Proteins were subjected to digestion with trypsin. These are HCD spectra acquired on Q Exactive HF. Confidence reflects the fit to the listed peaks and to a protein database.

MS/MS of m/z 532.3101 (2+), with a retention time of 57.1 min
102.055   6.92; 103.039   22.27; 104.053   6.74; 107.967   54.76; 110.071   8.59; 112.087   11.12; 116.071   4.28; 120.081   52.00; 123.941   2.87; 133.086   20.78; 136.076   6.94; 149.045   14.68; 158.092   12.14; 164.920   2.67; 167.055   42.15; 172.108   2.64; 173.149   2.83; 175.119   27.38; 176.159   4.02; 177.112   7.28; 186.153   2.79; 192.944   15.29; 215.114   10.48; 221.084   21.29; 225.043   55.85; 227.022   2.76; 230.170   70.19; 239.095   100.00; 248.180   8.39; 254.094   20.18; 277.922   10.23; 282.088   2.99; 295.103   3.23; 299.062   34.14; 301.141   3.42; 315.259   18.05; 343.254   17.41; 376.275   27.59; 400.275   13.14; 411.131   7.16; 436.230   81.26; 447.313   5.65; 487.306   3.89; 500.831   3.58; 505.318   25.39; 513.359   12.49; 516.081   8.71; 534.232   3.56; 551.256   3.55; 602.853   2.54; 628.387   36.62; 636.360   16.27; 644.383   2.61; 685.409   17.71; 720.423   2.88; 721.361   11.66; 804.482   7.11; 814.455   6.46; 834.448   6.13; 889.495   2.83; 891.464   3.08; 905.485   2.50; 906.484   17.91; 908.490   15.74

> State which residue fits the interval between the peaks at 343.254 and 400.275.
The difference is 57.021, which corresponds to glycine (G), residue mass 57.021.

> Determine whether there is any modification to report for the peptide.
Modified: yes (a TMT 6/10/11-plex tag on the N-terminus and deamidation on N4).

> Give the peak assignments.
m/z 112.087: R-NH3 immonium
m/z 120.081: F immonium
m/z 158.092: y1-NH3
m/z 175.119: y1
m/z 215.114: y2-NH3
m/z 230.170: tag ion
m/z 315.259: a1
m/z 343.254: b1
m/z 400.275: b2
m/z 436.230: y4
m/z 513.359: b3
m/z 534.232: y5-NH3
m/z 551.256: y5
m/z 628.387: b4
m/z 685.409: b5
m/z 721.361: y7
m/z 889.495: b7

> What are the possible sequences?
[TMT6plex]-IGIN[Deamidated]GFGR (firm)

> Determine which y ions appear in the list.
y1, y4, y5 and y7.